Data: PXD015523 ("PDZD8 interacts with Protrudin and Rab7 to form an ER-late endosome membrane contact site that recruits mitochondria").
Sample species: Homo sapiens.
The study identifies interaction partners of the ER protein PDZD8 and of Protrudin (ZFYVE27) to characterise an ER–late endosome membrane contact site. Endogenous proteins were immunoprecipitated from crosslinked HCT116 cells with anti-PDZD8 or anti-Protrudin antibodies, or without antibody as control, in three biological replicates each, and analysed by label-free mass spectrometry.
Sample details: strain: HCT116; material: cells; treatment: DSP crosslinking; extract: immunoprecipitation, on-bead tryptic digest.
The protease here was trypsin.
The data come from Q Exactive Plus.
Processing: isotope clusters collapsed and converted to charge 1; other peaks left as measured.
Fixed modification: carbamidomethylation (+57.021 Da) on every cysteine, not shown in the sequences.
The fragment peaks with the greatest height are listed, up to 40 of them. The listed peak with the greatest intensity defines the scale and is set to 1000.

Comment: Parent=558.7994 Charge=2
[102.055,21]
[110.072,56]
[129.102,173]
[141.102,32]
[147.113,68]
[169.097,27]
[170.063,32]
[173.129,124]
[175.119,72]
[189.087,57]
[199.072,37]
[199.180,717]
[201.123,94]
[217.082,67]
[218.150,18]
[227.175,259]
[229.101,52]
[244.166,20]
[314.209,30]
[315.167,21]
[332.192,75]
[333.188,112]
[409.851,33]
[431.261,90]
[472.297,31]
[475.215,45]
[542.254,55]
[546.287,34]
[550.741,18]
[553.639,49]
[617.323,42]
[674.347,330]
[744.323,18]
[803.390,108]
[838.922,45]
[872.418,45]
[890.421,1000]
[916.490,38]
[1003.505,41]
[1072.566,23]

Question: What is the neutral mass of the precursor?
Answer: First m/z − 1.00728, then × 2: 1115.584 Da.

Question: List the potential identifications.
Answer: LLSEGADVNAK
ID confidence: firm, 99%

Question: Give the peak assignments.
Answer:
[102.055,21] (immonium E)
[110.072,56] (?)
[129.102,173] (y1-H2O+)
[141.102,32] (?)
[147.113,68] (y1+)
[169.097,27] (?)
[170.063,32] (?)
[173.129,124] (?)
[175.119,72] (?)
[189.087,57] (int(SE-CO))
[199.072,37] (int(SE-H2O))
[199.180,717] (a2+)
[201.123,94] (y2-NH3+)
[217.082,67] (int(SE))
[218.150,18] (y2+)
[227.175,259] (b2+)
[229.101,52] (?)
[244.166,20] (?)
[314.209,30] (b3+)
[315.167,21] (y3-NH3+)
[332.192,75] (y3+)
[333.188,112] (?)
[409.851,33] (?)
[431.261,90] (y4+)
[472.297,31] (?)
[475.215,45] (?)
[542.254,55] (?)
[546.287,34] (y5+)
[550.741,18] (?)
[553.639,49] (?)
[617.323,42] (y6+)
[674.347,330] (y7+)
[744.323,18] (?)
[803.390,108] (y8+)
[838.922,45] (?)
[872.418,45] (y9-H2O+)
[890.421,1000] (y9+)
[916.490,38] (?)
[1003.505,41] (y10+)
[1072.566,23] (?)

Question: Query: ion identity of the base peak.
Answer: Peak at m/z 890.421, assigned y9+: the last 9 residues (SEGADVNAK), charge 1+.

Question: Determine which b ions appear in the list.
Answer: b2 and b3.

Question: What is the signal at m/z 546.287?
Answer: Ion y5+ is the peak at m/z 546.287: the last 5 residues (DVNAK), charge 1+.

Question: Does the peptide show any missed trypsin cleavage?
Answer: There are none.